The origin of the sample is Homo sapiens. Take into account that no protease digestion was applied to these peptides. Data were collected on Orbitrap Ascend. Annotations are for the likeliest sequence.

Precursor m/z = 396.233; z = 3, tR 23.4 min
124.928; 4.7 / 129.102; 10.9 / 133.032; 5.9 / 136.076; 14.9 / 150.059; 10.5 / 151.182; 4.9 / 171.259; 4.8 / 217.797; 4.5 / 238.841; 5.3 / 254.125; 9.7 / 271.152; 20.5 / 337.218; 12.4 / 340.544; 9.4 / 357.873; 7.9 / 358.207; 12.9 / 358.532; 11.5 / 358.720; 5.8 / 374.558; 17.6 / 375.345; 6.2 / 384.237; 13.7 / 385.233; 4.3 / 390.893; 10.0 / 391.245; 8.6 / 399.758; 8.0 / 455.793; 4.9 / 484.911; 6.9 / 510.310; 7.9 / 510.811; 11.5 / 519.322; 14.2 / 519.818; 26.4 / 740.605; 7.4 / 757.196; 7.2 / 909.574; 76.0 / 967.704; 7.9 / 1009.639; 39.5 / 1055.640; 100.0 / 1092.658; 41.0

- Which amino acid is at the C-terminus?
  Residue: methionine (M).

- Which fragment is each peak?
  y1 +M: 150.059
b2 +NR: 271.152
b3 +L: 384.237
b6++ +LQR: 391.245
b7 +K: 909.574
b8++ +Q: 519.322
b2-NH3: 254.125
b8-NH3++: 510.811

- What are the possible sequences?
  NRLLQRKQM [high]

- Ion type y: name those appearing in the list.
  y1.

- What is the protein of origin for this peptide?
  Small ribosomal subunit protein eS24 (RPS24, P62847), residues 15 to 23.

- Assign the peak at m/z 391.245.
  For m/z 391.245, the assignment is b6++: the first 6 residues (NRLLQR), charge 2+.